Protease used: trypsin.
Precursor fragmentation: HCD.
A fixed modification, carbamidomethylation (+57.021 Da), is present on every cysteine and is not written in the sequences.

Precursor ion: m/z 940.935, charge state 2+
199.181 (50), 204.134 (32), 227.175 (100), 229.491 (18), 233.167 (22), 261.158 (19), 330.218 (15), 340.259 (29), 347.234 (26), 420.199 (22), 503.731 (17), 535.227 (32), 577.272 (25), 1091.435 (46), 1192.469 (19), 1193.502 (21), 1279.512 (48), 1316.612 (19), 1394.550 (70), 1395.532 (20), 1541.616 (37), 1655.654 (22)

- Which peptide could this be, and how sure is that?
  {"LLLFDSTYMFDDMNR": 0.99}

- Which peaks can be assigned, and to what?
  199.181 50 a2
204.134 32 unassigned
227.175 100 b2
229.491 18 unassigned
233.167 22 unassigned
261.158 19 int(LF)
330.218 15 unassigned
340.259 29 b3
347.234 26 unassigned
420.199 22 y3
503.731 17 unassigned
535.227 32 y4
577.272 25 unassigned
1091.435 46 y8
1192.469 19 y9
1193.502 21 unassigned
1279.512 48 y10
1316.612 19 unassigned
1394.550 70 y11
1395.532 20 unassigned
1541.616 37 y12
1655.654 22 unassigned